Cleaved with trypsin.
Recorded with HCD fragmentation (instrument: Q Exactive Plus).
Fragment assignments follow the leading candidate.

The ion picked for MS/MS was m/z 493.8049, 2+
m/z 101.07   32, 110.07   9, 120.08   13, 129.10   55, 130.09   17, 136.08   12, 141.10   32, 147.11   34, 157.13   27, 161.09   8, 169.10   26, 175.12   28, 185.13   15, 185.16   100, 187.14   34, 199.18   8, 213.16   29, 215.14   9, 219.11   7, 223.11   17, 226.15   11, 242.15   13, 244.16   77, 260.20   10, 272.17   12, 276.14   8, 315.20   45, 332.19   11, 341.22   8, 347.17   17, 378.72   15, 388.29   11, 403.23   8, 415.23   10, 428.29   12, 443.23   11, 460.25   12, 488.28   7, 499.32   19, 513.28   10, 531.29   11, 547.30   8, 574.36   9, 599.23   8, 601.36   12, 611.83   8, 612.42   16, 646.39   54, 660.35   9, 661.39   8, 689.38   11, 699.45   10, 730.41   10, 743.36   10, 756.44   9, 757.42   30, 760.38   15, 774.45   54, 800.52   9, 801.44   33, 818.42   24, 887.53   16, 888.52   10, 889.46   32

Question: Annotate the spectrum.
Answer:
101.07 Q immonium
120.08 F immonium
129.10 y_1-H2O
130.09 y_1-NH3
141.10 internal AP-CO
147.11 y_1
157.13 internal AI-CO
169.10 internal AP
185.13 internal AI
185.16 a_2
213.16 b_2
219.11 internal FA
226.15 y_2-H2O
242.15 internal LQ
244.16 y_2
315.20 y_3
332.19 internal FAI
341.22 b_3
347.17 internal QFA
403.23 internal FAIA
428.29 y_4
460.25 internal LQFA
499.32 y_5
646.39 y_6
757.42 y_7-NH3
774.45 y_7
887.53 y_8

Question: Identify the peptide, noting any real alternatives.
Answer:
1. VLQFAIAPK 99%

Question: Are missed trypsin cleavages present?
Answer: None were missed.

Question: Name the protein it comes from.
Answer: tRNA dimethylallyltransferase (miaA, Q9KV12), residues 193 to 201.

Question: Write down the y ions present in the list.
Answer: y1, y2, y3, y4, y5, y6, y7 and y8.